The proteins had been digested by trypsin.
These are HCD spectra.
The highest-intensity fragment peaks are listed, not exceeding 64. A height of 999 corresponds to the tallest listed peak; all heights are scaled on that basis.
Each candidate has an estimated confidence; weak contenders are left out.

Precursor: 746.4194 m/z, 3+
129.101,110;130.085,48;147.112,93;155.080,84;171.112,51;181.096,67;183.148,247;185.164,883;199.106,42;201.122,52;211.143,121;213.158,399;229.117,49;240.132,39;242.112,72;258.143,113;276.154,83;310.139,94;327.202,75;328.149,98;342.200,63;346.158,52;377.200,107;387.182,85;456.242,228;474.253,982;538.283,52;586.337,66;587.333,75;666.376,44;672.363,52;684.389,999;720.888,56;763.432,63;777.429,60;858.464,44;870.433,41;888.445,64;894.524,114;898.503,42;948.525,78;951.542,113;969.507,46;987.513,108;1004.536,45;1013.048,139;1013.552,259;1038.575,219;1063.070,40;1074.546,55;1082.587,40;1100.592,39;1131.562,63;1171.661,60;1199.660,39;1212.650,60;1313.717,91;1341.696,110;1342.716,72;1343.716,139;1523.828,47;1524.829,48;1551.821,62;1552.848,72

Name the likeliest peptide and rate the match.
1. IVETAKRSGASVSGPIPLPTEK (99%)

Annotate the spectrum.
ion	m/z
y1	147.11
y2	276.15
y3	377.20
y4	474.25
y5	587.33
y6	684.39
y8	894.52
y9	951.54
y10	1038.58
y19(2+)	948.53
y20(2+)	1013.05
b2	213.16
b3	342.20
b11	1100.59
b12	1199.66
b14	1343.72
b14(2+)	672.36
b15(2+)	720.89
b16(2+)	777.43
y1-H2O	129.10
y1-NH3	130.09
y2-H2O	258.14
y4-H2O	456.24
y4-NH3(2+)	229.12
y6-H2O	666.38
y20-NH3(2+)	1004.54
b11-H2O	1082.59
a2	185.16
internal GP	155.08
internal PT-CO	171.11
internal PT-H2O	181.10
internal PI-CO	183.15
internal PT	199.11
internal PI	211.14
internal SGP	242.11
internal PTE-H2O	310.14
internal PTE	328.15
internal PLPTE	538.28
y20(2+) iso1	1013.55

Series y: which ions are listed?
y1, y2, y3, y4, y5, y6, y8, y9, y10, y19 and y20.

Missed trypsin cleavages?
2: after K6 and R7.

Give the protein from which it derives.
Small ribosomal subunit protein uS10 (rpsJ, P21471), residues 25 to 46.

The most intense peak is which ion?
The signal at m/z 684.389 corresponds to y6, namely the last 6 residues (PLPTEK), charge 1+.